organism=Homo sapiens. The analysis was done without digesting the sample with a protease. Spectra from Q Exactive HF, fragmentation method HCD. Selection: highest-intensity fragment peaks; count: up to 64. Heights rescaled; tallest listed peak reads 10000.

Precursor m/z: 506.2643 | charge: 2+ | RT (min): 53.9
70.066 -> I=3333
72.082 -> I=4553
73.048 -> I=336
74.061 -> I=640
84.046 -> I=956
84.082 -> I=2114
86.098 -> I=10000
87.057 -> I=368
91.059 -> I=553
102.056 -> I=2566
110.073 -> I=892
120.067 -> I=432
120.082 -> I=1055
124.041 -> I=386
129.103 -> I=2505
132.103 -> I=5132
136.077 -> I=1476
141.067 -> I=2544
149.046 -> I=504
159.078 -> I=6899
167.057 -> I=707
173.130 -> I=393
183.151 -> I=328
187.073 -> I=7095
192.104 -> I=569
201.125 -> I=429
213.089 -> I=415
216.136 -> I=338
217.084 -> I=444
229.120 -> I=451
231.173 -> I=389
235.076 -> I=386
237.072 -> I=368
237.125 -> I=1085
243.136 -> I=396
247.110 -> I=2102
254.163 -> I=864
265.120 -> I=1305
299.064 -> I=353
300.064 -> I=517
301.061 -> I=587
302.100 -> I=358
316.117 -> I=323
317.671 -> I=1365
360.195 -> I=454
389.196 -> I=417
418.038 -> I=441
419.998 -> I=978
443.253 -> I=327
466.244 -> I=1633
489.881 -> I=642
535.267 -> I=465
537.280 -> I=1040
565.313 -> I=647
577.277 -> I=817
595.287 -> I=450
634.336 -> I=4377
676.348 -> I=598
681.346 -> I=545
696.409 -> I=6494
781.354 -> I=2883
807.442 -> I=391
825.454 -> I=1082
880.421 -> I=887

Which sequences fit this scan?
GEEPRPDVL
Chance of being right: 99%

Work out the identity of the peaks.
86.098 -> immonium L/I, 187.073 -> b2, 159.078 -> a2, 696.409 -> y6, 132.103 -> y1, 72.082 -> immonium V, 70.066 -> immonium P, 781.354 -> b7, 102.056 -> immonium E, 466.244 -> internal PRPD, 825.454 -> y7, 84.046 -> immonium E-H2O, 880.421 -> b8, 254.163 -> internal PR, 565.313 -> internal PRPDV, 213.089 -> internal PD, 807.442 -> y7-H2O, 231.173 -> y2, 443.253 -> y4, 316.117 -> b3

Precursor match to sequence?
Against the calculated m/z of 506.2589, the error is +10.6 ppm.

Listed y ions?
y1, y2, y4, y6 and y7.

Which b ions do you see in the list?
b2, b3, b7 and b8.

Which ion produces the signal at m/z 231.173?
Identity of m/z 231.173: y2 - the last 2 residues (VL), charge 1+.